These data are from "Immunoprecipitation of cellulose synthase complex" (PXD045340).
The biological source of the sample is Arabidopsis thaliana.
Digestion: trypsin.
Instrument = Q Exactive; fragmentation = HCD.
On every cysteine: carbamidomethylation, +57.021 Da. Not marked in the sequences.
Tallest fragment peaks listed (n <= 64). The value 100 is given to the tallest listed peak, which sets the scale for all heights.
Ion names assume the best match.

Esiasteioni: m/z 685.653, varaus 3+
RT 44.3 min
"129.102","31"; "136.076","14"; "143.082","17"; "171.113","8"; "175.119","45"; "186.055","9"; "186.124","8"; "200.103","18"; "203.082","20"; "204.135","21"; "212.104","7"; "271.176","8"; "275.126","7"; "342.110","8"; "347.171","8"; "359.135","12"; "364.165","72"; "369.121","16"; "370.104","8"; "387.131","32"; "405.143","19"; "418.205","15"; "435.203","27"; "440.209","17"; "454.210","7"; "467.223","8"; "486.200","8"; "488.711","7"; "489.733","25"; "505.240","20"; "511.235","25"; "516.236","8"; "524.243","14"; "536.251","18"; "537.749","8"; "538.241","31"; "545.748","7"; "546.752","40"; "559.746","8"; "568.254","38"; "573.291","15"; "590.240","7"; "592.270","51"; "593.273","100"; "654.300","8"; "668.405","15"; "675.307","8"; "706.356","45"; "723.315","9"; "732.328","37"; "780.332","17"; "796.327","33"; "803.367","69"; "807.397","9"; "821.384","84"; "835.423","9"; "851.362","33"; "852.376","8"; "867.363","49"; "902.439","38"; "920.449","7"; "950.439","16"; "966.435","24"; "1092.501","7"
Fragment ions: 593.273 = y6, 821.384 = y8, 364.165 = y3, 803.367 = y8-H2O, 706.356 = y7, 568.254 = b10^2, 902.439 = y9-H2O, 129.102 = y1-H2O, 435.203 = y4, 511.235 = b9^2, 204.135 = y2, 200.103 = b2, 536.251 = y5, 143.082 = b1, 573.291 = b5, 136.076 = imm Y, 675.307 = b12^2, 559.746 = b10-NH3^2, 171.113 = internal LG, 271.176 = a3, 186.124 = y2-H2O, 275.126 = internal HH, 920.449 = y9, 454.210 = b8^2
Call: [Carbamyl]-VGVHHYNGNNVDLGTACGK (likely)